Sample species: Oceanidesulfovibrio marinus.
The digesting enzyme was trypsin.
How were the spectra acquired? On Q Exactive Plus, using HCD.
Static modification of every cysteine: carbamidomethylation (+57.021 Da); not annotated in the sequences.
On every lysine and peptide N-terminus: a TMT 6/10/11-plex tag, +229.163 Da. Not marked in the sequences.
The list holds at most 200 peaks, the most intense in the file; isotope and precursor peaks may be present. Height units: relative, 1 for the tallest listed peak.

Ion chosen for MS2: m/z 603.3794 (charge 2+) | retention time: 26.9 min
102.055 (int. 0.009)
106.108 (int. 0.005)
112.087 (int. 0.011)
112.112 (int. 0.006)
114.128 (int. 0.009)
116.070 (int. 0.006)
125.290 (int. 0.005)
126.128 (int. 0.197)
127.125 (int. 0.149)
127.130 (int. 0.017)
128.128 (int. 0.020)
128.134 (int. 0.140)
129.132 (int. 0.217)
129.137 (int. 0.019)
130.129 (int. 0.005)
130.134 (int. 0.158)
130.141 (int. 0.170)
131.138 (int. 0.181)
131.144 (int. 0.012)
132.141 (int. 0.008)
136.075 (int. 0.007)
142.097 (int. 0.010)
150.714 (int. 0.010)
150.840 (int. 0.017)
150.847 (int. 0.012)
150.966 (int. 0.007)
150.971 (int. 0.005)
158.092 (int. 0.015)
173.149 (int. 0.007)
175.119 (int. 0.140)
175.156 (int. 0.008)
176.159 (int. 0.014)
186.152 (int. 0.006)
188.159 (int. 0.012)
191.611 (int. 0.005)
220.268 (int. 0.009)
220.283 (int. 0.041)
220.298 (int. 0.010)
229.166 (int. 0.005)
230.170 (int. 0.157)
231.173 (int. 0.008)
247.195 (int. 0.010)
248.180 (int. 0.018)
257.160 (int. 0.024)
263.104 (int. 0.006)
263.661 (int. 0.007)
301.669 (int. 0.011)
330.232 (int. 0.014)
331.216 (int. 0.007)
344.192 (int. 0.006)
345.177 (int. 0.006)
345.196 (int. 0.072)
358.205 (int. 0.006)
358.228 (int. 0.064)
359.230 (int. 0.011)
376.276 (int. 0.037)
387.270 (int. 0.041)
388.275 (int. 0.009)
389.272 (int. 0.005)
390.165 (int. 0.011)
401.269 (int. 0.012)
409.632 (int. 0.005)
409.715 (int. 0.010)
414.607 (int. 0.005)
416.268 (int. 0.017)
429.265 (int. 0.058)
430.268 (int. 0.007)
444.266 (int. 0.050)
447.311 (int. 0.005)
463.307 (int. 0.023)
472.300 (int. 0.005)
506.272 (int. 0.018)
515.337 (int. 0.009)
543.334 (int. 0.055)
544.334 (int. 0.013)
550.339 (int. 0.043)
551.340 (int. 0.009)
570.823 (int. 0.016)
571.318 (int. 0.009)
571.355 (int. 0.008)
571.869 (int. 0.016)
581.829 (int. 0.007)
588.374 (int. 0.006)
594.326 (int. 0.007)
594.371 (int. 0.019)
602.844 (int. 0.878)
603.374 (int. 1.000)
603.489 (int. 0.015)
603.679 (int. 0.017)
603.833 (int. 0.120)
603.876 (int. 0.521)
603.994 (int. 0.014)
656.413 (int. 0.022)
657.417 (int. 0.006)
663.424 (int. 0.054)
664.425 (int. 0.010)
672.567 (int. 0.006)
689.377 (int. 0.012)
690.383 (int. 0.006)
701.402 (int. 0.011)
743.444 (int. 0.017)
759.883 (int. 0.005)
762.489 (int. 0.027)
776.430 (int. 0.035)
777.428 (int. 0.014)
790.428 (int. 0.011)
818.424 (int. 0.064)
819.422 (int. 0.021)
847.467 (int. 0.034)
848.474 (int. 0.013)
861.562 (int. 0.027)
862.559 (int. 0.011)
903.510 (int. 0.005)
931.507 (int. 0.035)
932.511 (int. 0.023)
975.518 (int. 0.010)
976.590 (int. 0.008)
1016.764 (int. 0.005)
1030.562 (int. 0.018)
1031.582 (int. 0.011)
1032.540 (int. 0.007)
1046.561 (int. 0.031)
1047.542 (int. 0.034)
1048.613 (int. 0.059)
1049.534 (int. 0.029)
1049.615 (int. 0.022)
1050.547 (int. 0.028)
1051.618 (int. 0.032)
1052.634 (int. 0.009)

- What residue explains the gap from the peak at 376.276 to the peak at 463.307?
  Gap of 87.031 observed, consistent with residue mass 87.032 for serine (S).

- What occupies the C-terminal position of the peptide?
  The residue is lysine (K).

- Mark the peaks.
  376.276 y1 +K, 463.307 y2 +S, 550.339 y3 +S, 663.424 y4 +L, 762.489 y5 +V, 861.562 y6 +V, 345.196 b1 +D, 444.266 b2 +V, 543.334 b3 +V, 656.413 b4 +L, 743.444 b5 +S, 416.268 a2, 515.337 a3, 594.371 p-H2O(2+), 603.374 p(2+), 230.170 intact tag, 126.128 reporter ion, 127.125 reporter ion, 127.130 reporter ion, 128.128 reporter ion, 128.134 reporter ion, 129.132 reporter ion, 129.137 reporter ion, 130.129 reporter ion, 130.134 reporter ion, 130.141 reporter ion, 131.138 reporter ion, 131.144 reporter ion, 132.141 reporter ion M+1, 231.173 intact tag M+1, 544.334 b3 M+1, 551.340 y3 M+1, 657.417 b4 M+1, 664.425 y4 M+1, 862.559 y6 M+1

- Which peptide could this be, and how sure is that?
  - DVVLSSK (secure, 99%)

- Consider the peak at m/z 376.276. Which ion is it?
  The ion at m/z 376.276 is y1, corresponding to the last residue (K), charge 1+.

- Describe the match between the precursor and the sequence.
  The computed m/z is 603.3789; the error is therefore +0.8 ppm.